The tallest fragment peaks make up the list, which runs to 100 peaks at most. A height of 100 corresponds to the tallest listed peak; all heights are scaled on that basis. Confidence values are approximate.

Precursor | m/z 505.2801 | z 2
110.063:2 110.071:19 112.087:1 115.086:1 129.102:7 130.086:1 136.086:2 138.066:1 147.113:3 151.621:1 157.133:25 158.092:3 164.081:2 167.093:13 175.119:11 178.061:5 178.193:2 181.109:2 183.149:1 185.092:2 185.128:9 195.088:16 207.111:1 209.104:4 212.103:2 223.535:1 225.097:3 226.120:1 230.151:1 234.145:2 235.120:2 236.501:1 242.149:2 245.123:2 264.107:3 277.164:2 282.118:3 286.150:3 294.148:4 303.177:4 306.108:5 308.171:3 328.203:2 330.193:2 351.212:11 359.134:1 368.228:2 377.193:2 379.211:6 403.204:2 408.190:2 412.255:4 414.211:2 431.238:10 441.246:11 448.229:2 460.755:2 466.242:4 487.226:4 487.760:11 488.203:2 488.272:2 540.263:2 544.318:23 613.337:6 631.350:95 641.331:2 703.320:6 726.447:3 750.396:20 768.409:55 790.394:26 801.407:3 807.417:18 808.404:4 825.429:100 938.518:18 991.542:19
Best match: ALGHSIQQR
Match confidence: very high, 99%
Mods: none
Formula: C42H72N16O13
Error: -0.8 ppm
Explained intensity: 75%
Cleavages seen: 8 of 8
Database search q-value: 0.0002
Observed mass: 1008.546 Da
Order not shown by the fragments: none
Peak identities: 175.119 y(1) +R | 303.177 y(2) +Q | 431.238 y(3) +Q | 544.318 y(4) +I | 631.350 y(5) +S | 768.409 y(6) +H | 825.429 y(7) +G | 938.518 y(8) +L | 185.128 b(2) +AL | 242.149 b(3) +G | 379.211 b(4) +H | 466.242 b(5) +S | 158.092 y(1)-NH3 | 286.150 y(2)-NH3 | 414.211 y(3)-NH3 | 613.337 y(5)-H2O | 750.396 y(6)-H2O | 807.417 y(7)-H2O | 808.404 y(7)-NH3 | 460.755 y(8)-H2O(2+) | 448.229 b(5)-H2O | 157.133 a(2) | 351.212 a(4) | 167.093 int GH-CO | 195.088 int GH | 225.097 int HS | 264.107 int GHS-H2O | 282.118 int GHS | 308.171 int LGH | 110.071 Imm-H | 112.087 Imm-R-NH3

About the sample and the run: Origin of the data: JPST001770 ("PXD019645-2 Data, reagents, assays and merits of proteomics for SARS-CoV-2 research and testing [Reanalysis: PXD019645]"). Proteins were subjected to digestion with trypsin. MS/MS acquired on Orbitrap Fusion Lumos.